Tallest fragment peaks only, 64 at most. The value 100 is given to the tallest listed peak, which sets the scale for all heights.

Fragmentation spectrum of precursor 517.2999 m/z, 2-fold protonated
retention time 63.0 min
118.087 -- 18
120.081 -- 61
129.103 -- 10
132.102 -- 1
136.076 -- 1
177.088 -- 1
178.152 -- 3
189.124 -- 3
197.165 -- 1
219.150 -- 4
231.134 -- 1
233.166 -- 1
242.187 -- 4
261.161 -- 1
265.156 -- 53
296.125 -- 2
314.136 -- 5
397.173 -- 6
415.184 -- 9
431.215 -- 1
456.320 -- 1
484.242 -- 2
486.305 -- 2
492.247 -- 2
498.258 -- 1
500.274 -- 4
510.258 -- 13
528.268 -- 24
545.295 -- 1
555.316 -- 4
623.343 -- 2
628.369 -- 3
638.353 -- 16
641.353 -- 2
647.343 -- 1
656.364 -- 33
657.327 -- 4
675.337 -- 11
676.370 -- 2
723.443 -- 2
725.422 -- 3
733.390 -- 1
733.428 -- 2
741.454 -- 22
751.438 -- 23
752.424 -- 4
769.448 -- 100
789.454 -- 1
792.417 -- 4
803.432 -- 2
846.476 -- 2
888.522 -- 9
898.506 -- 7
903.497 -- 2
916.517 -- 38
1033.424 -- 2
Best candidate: KLPSETIFV (prob. 99%)
Theoretical neutral mass: 1032.5855 Da
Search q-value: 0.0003
Source protein: Gem-associated protein 4 (GEMIN4, P57678)
Protein positions: 307-315
Observed mass: 1032.585 Da
Order not fixed by the main ion series: K1-L2, P3-E5
Marked peaks: 118.087 [y1], 120.081 [imm(F)], 233.166 [internal IF-CO], 242.187 [b2], 261.161 [internal IF], 265.156 [y2], 296.125 [internal PSE-H2O], 314.136 [internal PSE], 415.184 [internal PSET], 431.215 [internal SETI], 528.268 [internal PSETI], 555.316 [b5], 628.369 [a6], 638.353 [b6-H2O], 656.364 [b6], 675.337 [internal PSETIF], 741.454 [a7], 751.438 [b7-H2O], 752.424 [b7-NH3], 769.448 [b7], 792.417 [y7], 888.522 [a8], 898.506 [b8-H2O], 916.517 [b8]

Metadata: Origin (species): Homo sapiens. HLA class I complexes immunoprecipitated with W6/32 antibody, eluted with acetic acid, peptides separated on ProSwift RP-1S into two pooled fractions (even/odd), label-free, Orbitrap Fusion Lumos. Recorded for this sample: strain: HCT116; material: colon cancer cells. The peptides under study were measured in the absence of a protease digestion step. Spectra from Orbitrap Fusion Lumos.